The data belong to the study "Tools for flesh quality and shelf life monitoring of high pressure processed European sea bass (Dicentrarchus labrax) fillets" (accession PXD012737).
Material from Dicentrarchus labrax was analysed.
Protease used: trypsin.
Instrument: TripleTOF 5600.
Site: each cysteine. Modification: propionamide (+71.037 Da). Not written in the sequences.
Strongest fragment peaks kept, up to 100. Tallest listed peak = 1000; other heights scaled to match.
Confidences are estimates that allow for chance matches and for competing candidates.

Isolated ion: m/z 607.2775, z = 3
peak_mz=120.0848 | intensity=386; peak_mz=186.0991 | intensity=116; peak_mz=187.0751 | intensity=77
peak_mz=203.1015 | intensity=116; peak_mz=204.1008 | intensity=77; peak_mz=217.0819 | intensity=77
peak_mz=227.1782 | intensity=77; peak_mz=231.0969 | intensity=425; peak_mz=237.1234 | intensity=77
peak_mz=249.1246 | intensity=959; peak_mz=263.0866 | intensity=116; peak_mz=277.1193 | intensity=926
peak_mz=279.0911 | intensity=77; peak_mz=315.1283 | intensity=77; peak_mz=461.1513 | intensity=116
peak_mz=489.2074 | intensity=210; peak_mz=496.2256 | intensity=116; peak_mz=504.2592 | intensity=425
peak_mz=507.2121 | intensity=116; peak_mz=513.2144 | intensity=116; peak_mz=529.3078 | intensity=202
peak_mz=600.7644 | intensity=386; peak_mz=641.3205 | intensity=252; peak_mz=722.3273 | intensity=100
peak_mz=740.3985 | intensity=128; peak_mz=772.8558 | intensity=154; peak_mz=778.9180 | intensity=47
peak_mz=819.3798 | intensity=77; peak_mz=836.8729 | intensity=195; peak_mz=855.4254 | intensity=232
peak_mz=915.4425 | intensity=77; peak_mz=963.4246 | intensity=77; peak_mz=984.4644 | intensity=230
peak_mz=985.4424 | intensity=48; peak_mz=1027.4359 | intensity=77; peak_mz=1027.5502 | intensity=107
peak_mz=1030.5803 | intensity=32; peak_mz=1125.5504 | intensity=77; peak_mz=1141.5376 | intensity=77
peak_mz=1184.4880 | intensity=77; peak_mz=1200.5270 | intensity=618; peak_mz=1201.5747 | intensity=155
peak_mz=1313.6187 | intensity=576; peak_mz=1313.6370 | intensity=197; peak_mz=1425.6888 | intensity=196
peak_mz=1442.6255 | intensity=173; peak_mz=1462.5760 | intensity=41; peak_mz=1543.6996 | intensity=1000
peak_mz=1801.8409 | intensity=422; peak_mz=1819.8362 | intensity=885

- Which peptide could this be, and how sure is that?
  {"FETEISEEDVHGNWK": "very high"}

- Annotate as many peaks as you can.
  * 203.1015 = internal ET-CO
* 217.0819 = internal SE
* 231.0969 = internal ET
* 249.1246 = a2
* 277.1193 = b2
* 461.1513 = internal SEED
* 489.2074 = b4-H2O
* 504.2592 = y4
* 507.2121 = b4
* 600.7644 = y10^2
* 641.3205 = y5
* 740.3985 = y6
* 836.8729 = y14^2
* 855.4254 = y7
* 984.4644 = y8
* 1200.5270 = y10
* 1313.6187 = y11
* 1543.6996 = y13